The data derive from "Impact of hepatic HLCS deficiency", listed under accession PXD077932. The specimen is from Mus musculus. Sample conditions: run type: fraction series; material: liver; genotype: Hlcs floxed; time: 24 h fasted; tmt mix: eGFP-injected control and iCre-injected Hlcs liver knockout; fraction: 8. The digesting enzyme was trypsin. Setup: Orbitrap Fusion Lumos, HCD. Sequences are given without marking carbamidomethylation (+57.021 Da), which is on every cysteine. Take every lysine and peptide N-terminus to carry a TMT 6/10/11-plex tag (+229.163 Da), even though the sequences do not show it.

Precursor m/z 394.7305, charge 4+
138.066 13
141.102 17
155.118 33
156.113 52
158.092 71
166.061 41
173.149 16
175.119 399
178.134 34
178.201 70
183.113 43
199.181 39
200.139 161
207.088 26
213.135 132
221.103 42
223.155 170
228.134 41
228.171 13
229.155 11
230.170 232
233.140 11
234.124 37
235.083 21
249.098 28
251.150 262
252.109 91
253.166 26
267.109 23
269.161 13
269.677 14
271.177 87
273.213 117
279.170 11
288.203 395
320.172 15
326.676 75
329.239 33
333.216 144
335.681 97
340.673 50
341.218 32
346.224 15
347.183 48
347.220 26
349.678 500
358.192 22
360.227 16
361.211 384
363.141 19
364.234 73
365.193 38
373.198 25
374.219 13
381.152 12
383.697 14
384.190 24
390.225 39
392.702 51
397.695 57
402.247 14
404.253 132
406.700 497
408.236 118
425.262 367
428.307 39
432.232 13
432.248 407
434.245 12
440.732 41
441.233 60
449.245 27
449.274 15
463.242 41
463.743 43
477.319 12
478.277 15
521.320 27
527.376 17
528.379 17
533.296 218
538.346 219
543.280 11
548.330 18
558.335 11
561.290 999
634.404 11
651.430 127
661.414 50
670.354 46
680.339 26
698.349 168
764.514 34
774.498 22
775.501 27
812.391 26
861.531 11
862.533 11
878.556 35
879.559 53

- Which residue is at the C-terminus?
  Arginine, symbol R.

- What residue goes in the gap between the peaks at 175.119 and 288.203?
  The gap is 113.084, which matches leucine or isoleucine (L/I), residue mass 113.084.

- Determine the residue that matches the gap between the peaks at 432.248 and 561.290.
  The gap comes to 129.042. The residue that fits is glutamate (E), residue mass 129.043.

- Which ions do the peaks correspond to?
  y1 at 175.119; y2 at 288.203; y3 at 425.262; y3++ at 213.135; y4 at 538.346; y4++ at 269.677; y5 at 651.430; y6 at 764.514; y7 at 878.556; b1 at 361.211; b2 at 432.248; b3 at 561.290; b4 at 698.349; b4++ at 349.678; b5 at 812.391; b5++ at 406.700; b6++ at 463.242; y1-NH3 at 158.092; y2-NH3 at 271.177; y3-NH3 at 408.236; y4-NH3 at 521.320; y5-NH3 at 634.404; y7-NH3 at 861.531; b3-H2O at 543.280; b4-H2O at 680.339; b4-H2O++ at 340.673; b5-H2O++ at 397.695; a1 at 333.216; a2 at 404.253; a3 at 533.296; a4 at 670.354; prec-H2O++++ at 390.225; int NL-CO at 200.139; int LH-CO at 223.155; int NL at 228.134; int EH-H2O at 249.098; int LH at 251.150; int HN at 252.109; int EH at 267.109; int NLL at 341.218; int EHN-H2O at 363.141; int LLH at 364.234; int HNL at 365.193; int EHN at 381.152; int LLLH at 477.319; int HNLL at 478.277; whole tag at 230.170; b6++ iso1 at 463.743; y7-NH3 iso1 at 862.533

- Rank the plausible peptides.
  MAEHNLLLHLR (very high, 99%)

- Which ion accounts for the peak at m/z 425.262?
  The signal at m/z 425.262 is annotated y3: the last 3 residues (HLR), charge 1+.

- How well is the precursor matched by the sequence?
  The computed m/z is 394.7302; the error is therefore +0.7 ppm.